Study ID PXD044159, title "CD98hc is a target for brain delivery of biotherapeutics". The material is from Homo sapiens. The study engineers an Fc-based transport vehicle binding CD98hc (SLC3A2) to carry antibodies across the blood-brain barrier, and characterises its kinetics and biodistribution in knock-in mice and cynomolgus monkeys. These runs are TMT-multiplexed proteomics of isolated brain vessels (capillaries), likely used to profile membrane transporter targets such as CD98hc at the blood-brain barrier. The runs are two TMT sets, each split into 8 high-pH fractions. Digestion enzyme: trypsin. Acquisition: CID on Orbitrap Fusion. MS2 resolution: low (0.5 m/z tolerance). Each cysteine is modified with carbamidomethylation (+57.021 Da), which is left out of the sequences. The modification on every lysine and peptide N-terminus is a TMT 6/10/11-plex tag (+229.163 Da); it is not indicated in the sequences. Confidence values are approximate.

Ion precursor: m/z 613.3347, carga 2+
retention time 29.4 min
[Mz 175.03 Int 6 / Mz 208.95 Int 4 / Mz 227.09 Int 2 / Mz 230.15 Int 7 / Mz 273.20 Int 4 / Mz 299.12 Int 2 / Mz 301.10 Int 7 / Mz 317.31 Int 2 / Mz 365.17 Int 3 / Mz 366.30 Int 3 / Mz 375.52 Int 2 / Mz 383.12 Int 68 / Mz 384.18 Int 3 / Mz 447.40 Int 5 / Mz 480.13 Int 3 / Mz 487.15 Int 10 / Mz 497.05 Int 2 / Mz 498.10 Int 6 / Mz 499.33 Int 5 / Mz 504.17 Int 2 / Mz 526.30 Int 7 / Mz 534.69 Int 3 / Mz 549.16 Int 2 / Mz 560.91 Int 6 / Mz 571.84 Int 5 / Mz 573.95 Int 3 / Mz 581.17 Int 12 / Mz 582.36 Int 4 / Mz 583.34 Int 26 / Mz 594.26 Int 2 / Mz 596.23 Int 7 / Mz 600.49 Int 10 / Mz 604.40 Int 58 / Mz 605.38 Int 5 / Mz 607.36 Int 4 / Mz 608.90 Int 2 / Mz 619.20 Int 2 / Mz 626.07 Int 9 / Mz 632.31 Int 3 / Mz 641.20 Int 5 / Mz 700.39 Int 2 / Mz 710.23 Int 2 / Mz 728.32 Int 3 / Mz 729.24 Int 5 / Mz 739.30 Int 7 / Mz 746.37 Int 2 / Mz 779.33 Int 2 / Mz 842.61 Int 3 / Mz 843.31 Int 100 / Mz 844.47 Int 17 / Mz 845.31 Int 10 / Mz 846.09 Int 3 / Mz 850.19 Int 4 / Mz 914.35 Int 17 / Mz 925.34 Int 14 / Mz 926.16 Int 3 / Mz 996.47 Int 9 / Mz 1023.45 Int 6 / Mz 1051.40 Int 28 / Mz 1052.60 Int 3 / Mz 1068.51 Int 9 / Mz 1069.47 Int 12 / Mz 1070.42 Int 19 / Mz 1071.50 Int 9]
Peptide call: AWLQDAHR
How sure: 99%
PTMs: only the fixed ones
Chemical formula: C52[13C]4H85N16[15N]O14
Explained intensity: 61%
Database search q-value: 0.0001
From protein: Spectrin beta chain, erythrocytic (SPTB, P11277)
Position in protein: 757-764
Species: Homo sapiens
Measured neutral mass: 1224.655 Da
Assignments:
ion	m/z
y1	175.03
y3	383.12
y4	498.10
y5	626.07
y6	739.30
y7	925.34
b1	301.10
b2	487.15
b4	728.32
b5	843.31
b6	914.35
b7	1051.40
y3-H2O	365.17
y4-H2O	480.13
b4-H2O	710.23
a1	273.20
a7	1023.45
parent-H2O++	604.40
y3 iso1	384.18
b5 iso1	844.47
y7 iso1	926.16